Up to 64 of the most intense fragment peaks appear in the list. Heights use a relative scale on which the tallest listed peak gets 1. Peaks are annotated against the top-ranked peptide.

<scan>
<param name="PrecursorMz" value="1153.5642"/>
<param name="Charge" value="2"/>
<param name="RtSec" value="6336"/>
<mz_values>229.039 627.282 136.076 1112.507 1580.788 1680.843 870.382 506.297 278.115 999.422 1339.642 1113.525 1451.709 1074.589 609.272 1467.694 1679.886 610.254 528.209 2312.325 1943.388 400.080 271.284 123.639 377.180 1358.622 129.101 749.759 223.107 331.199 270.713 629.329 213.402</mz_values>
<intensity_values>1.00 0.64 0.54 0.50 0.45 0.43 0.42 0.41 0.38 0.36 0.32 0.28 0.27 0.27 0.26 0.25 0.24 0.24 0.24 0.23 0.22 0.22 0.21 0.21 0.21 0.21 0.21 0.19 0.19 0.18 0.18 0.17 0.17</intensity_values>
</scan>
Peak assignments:
- y7, 870.382
- y8, 999.422
- y9, 1112.507
- y11, 1339.642
- y12, 1467.694
- y13, 1580.788
- b4, 528.209
- b5, 627.282
- y1-H2O, 129.101
- b5-H2O, 609.272
- b5-NH3, 610.254
- a2, 223.107
- YN internal, 278.115
- YNV internal, 377.180
- Y immonium, 136.076
Best candidate: SYYNVVLQNILETENEYSK (high)
Modifications: none
Matched intensity: 51%
Backbone bonds with an ion: 8 of 18
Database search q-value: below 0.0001

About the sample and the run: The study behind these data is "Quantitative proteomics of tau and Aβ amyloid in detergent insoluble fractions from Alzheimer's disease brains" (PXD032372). The sample was sourced from Homo sapiens. Enzyme: trypsin. The instrument was Orbitrap Eclipse, and the fragmentation method was HCD.